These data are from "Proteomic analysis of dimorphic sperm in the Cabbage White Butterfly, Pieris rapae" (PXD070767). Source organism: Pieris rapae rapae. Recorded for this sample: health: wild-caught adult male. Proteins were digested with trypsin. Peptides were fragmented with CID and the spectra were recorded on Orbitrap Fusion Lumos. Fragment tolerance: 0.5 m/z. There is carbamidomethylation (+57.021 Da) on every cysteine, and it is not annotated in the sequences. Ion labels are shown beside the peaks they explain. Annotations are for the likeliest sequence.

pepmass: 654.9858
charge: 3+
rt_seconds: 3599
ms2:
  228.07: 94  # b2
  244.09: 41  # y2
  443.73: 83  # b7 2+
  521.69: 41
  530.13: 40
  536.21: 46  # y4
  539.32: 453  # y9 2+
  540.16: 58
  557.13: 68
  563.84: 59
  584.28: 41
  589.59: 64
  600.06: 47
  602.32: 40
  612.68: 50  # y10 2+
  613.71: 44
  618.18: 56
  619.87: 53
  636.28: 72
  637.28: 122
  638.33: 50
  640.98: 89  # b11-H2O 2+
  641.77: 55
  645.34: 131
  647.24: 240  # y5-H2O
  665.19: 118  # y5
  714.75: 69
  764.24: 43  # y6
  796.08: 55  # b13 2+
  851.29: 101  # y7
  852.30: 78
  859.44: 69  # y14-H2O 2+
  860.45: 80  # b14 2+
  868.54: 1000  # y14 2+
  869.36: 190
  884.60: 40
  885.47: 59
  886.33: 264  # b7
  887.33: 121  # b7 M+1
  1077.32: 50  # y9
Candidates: {"INPREEFPESVEYEPK": 0.99}
PTMs: none
Matched intensity: 67%
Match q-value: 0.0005